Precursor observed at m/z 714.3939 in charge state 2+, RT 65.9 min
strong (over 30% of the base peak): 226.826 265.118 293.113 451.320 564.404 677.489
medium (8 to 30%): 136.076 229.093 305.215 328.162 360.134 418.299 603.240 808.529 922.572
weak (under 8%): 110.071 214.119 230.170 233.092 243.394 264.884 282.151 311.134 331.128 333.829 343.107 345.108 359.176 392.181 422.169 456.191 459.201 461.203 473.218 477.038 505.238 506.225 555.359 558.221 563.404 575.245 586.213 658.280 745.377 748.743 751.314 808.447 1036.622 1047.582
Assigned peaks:
* 136.076 = Y immonium
* 214.119 = int(VN)
* 229.093 = int(NN)
* 265.118 = a2
* 293.113 = b2
* 305.215 = cleaved tag
* 328.162 = int(VNN)
* 359.176 = int(NML)
* 360.134 = int(NNM)
* 392.181 = b3
* 451.320 = y1
* 459.201 = int(VNNM)
* 473.218 = int(NNML)
* 506.225 = b4
* 564.404 = y2
* 603.240 = b5-NH3
* 677.489 = y3
* 751.314 = b6
* 808.529 = y4
* 922.572 = y5
* 1036.622 = y6
Leading candidate: YEVNNMLLK(tmtpro)
Posterior probability: 90%
Chemical formula: C58[13C]7H107N13[15N]2O18S
Theoretical neutral mass: 1426.7815 Da
Error: -5.8 ppm
Share of listed intensity explained: 76%
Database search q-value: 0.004
Order not shown by the fragments: Y1-E2

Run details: Peptides were produced with trypsin as the protease. Instrument of acquisition: Orbitrap Fusion Lumos.